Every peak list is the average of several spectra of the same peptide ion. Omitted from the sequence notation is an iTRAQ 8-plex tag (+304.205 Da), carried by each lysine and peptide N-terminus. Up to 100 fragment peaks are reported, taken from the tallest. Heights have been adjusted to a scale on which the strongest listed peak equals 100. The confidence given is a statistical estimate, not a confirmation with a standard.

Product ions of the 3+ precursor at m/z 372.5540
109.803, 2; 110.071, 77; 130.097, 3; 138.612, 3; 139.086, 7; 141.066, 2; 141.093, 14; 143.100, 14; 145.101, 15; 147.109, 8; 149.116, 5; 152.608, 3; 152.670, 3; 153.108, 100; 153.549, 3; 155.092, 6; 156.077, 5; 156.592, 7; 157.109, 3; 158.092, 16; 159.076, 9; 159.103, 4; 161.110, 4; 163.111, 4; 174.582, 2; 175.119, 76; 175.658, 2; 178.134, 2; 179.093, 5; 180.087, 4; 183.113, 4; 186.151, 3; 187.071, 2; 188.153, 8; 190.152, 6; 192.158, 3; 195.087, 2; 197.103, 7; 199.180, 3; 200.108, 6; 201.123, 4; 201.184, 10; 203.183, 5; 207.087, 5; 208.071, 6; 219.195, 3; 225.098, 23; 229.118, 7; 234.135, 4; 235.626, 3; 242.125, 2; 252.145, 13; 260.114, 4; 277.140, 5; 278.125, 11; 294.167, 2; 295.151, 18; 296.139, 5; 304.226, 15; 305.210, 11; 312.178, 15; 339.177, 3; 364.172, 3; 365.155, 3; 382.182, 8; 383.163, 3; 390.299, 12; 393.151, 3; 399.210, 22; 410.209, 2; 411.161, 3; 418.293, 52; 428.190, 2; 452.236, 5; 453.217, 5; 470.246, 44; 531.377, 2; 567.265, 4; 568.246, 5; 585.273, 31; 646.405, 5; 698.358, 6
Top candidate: LLDASHR
Confidence: almost certain
Elemental formula: C41[13C]7H82N15[15N]O14 | Calculated mass: 1114.6402 Da | Intensity explained: 61% | Cleavages seen: 6 of 6 | Order not shown by the fragments: none
Ion assignments: 110.07 -> immonium H, 141.07 -> int(AS-H2O), 156.59 -> y2++, 157.11 -> y1-H2O, 158.09 -> y1-NH3, 159.08 -> int(AS), 175.12 -> y1, 187.07 -> int(DA), 197.10 -> int(SH-CO), 200.11 -> y3++, 201.12 -> int(LD-CO), 207.09 -> int(SH-H2O), 225.10 -> int(SH), 229.12 -> int(LD), 235.63 -> y4++, 278.13 -> int(ASH-H2O), 294.17 -> y2-H2O, 295.15 -> y2-NH3, 296.14 -> int(ASH), 305.21 -> cleaved tag, 312.18 -> y2, 382.18 -> y3-NH3, 390.30 -> a1, 399.21 -> y3, 411.16 -> int(DASH), 418.29 -> b1, 452.24 -> y4-H2O, 453.22 -> y4-NH3, 470.25 -> y4, 531.38 -> b2, 567.27 -> y5-H2O, 568.25 -> y5-NH3, 585.27 -> y5, 646.41 -> b3, 698.36 -> y6

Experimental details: This one is from Arabidopsis thaliana. Acquired with HCD fragmentation.